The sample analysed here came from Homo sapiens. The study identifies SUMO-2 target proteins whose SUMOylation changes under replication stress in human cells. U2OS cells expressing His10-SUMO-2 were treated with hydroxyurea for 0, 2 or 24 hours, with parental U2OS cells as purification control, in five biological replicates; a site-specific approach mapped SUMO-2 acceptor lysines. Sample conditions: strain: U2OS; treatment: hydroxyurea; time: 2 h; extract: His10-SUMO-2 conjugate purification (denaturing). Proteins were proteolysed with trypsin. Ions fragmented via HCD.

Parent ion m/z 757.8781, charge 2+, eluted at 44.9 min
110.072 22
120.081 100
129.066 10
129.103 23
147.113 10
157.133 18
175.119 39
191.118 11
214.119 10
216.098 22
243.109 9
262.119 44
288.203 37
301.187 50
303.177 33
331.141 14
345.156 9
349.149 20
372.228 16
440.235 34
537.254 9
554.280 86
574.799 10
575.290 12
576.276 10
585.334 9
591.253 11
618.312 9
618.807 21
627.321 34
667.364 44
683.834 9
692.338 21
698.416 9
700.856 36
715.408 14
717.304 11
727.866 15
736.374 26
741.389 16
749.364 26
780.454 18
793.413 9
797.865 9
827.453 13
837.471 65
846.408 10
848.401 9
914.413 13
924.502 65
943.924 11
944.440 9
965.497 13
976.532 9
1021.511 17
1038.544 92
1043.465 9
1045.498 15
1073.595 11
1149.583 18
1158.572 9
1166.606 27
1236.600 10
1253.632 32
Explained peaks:
- 175.119: y(1) +R
- 303.177: y(2) +Q
- 440.235: y(3) +H
- 554.280: y(4) +N
- 667.364: y(5) +I
- 780.454: y(6) +L
- 837.471: y(7) +G
- 924.502: y(8) +S
- 1038.544: y(9) +N
- 1166.606: y(10) +Q
- 1253.632: y(11) +S
- 627.321: y(11)²⁺
- 700.856: y(12)²⁺ +F
- 262.119: b(2) +[+43.0058]-AF
- 349.149: b(3) +S
- 591.253: b(5) +QN
- 537.254: y(4)-NH3
- 1021.511: y(9)-NH3
- 1149.583: y(10)-NH3
- 574.799: y(10)-H2O²⁺
- 575.290: y(10)-NH3²⁺
- 1236.600: y(11)-NH3
- 618.312: y(11)-H2O²⁺
- 618.807: y(11)-NH3²⁺
- 692.338: y(12)-NH3²⁺
- 331.141: b(3)-H2O
- 944.440: b(9)-NH3
- 749.364: prec-NH3²⁺
- 216.098: int. SQ
- 243.109: int. QN
- 110.072: imm H
- 120.081: imm F
Best candidate: [+43.0058]-AFSQNSGLINHQR
P(correct): 0.99
Modified residues: carbamylation on the N-terminus
Formula: C63H99N23O21
Matched intensity: 69%
Bond coverage: 12 of 12
Source protein: Zinc finger protein 24 (ZNF24, P17028)
Position in protein: 315-327
Order not shown by the fragments: none